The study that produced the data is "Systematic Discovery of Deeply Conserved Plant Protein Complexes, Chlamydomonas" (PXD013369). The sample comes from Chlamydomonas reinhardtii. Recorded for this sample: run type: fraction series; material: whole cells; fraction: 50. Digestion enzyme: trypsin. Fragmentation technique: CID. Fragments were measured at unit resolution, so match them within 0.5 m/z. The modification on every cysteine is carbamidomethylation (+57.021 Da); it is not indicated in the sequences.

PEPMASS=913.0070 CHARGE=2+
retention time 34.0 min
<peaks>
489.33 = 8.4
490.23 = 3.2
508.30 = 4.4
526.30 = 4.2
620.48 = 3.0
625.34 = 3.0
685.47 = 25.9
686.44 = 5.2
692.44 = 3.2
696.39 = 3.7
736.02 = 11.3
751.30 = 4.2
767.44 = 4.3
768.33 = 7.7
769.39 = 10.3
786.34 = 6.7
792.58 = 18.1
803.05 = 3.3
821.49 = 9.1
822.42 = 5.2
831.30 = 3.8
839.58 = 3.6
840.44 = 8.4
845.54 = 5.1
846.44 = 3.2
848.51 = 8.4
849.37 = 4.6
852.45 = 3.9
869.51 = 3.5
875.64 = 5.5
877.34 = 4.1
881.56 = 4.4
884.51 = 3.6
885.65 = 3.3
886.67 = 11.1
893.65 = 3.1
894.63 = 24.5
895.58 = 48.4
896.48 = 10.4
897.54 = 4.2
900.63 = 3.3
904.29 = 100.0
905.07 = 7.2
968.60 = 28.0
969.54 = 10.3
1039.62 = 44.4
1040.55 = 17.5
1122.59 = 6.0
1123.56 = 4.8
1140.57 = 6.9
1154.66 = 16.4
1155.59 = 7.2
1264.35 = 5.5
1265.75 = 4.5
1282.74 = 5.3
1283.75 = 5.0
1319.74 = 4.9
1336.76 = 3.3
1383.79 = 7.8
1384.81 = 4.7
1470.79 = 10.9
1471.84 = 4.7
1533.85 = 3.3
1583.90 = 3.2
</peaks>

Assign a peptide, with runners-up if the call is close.
QLLSTQDAGPEPVTLKK
ID confidence: 99%
Other possibilities: -

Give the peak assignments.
{"489.33": "y4", "685.47": "y6", "968.60": "y9", "1039.62": "y10", "1154.66": "y11", "1282.74": "y12", "1383.79": "y13", "692.44": "y13^2+", "1470.79": "y14", "736.02": "y14^2+", "1583.90": "y15", "792.58": "y15^2+", "786.34": "b7", "1140.57": "b11", "1336.76": "b13", "893.65": "y8-H2O", "894.63": "y8-NH3", "1265.75": "y12-NH3", "526.30": "b5-NH3", "768.33": "b7-H2O", "769.39": "b7-NH3", "839.58": "b8-H2O", "840.44": "b8-NH3", "1122.59": "b11-H2O", "1319.74": "b13-NH3", "1533.85": "b15-NH3", "904.29": "prec-H2O^2+", "490.23": "y4 isotope", "686.44": "y6 isotope", "969.54": "y9 isotope", "1040.55": "y10 isotope", "1155.59": "y11 isotope", "1283.75": "y12 isotope", "1384.81": "y13 isotope", "1471.84": "y14 isotope"}

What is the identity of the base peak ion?
The peak at m/z 904.29 is prec-H2O^2+: the whole peptide after loss of water.

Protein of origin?
tripeptidyl-peptidase II (CHLRE_16g675350v5, A0A2K3CVF8), residues 1029 to 1045.

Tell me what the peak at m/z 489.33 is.
What appears at m/z 489.33 is y4, namely the last 4 residues (TLKK), charge 1+.

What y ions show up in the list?
y4, y6, y9, y10, y11, y12, y13, y14 and y15.